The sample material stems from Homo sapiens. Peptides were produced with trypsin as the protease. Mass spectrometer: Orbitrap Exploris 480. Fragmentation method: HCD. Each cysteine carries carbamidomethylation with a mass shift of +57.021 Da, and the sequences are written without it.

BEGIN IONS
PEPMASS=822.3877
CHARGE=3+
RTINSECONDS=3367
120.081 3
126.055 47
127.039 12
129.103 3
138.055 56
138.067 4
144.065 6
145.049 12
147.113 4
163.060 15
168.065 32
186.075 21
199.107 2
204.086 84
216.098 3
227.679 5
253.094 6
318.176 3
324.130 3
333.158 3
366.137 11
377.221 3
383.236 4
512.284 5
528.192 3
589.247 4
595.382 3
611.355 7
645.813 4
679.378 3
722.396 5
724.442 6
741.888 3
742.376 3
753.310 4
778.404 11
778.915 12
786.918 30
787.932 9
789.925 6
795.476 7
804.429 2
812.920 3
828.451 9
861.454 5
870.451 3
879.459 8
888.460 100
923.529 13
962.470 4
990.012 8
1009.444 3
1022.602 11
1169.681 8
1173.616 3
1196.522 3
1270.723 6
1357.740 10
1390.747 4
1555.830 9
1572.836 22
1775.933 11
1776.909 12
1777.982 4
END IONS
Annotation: F immonium 120.08; y(1)-H2O 129.10; HexNAc fragment oxonium 138.06; HexNAc fragment oxonium 144.07; y(1) 147.11; HexNAc-2H2O oxonium 168.07; HexNAc-H2O oxonium 186.08; HexNAc oxonium 204.09; b(2) 216.10; HexHexNAc oxonium 366.14; y(3) 383.24; y(4) 512.28; Hex2HexNAc oxonium 528.19; y(5) 611.36; y(12)^2+ 679.38; y(6) 724.44; Y0^2+ 786.92; y(7) 795.48; Y1^2+ 888.46; y(8) 923.53; Y2^2+ 990.01; y(9) 1022.60; y(10) 1169.68; y(11) 1270.72; y(12) 1357.74; Y0 1572.84; Y1 1775.93
Possible identities:
1. TN(HexNAc2Hex3)STFVQALVEHVK: 90%
PTMs: an N-glycan of composition HexNAc2Hex3 on N2
Molecular formula: C104H169N21O47
Calculated monoisotopic mass: 2464.1480 Da
Precursor mass error: -2.7 ppm
Matched intensity: 66%
Backbone bonds with an ion: 11 of 13
From protein: Prosaposin (PSAP, P07602)
Position in protein: 214-227
Taxon: Homo sapiens
Order taken from the database: T1-N2, H12-V13